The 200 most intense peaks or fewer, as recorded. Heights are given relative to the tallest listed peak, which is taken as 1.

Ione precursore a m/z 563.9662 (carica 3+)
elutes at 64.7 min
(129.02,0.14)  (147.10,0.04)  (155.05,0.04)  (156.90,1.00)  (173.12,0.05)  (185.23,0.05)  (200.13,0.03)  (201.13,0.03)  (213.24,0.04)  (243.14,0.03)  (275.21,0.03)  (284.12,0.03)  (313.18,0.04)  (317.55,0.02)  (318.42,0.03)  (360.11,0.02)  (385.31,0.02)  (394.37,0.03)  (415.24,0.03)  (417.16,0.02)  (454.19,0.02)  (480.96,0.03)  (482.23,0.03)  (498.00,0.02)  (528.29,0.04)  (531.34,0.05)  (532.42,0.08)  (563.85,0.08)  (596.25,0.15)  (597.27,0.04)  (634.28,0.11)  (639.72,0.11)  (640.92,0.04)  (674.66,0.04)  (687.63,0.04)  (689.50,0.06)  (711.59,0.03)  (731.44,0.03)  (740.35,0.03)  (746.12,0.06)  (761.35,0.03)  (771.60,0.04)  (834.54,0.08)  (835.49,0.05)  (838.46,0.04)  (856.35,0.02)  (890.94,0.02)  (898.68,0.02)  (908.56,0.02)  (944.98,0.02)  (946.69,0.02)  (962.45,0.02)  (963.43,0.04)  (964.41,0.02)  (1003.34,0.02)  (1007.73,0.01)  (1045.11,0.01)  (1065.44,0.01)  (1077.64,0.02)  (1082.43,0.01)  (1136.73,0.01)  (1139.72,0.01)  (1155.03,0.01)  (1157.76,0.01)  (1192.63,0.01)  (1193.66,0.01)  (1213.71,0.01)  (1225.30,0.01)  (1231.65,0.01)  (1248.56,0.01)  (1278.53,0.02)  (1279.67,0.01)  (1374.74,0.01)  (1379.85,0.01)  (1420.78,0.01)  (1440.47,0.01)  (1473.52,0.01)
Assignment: QALVSDLESICGAKQK 99%
Formula: C71H124N20O25S
Calculated monoisotopic mass: 1688.8767 Da
Matched intensity: 60%
Source protein: Tripartite motif-containing protein 3 (Trim3, Q9R1R2)
Protein positions: 217-232
Taxon: Mus musculus
Neutral mass: 1688.877 Da
Peak annotations: 156.90: b3(2+) | 596.25: y11(2+) or b6-H2O | 129.02: y1-H2O | 634.28: y6 | 639.72: y12(2+) | 834.54: y8 | 689.50: y13(2+) | 746.12: y14(2+) | 531.34: y5 | 835.49: y8 isotope | 963.43: y9 | 147.10: y1 | 313.18: b3 | 838.46: b8-H2O | 200.13: b2 | 275.21: y2 | 385.31: y3-H2O | 964.41: y9 isotope

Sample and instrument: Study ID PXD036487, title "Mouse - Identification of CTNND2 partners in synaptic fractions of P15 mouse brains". The sample was obtained from Mus musculus. The sample: strain: Swiss; material: brain synaptic membrane fraction; time: postnatal day 15. Proteins were proteolysed with trypsin. The measurements used Orbitrap Fusion as the mass spectrometer and HCD for fragmentation. The fragment scans are low resolution (about ±0.5 m/z).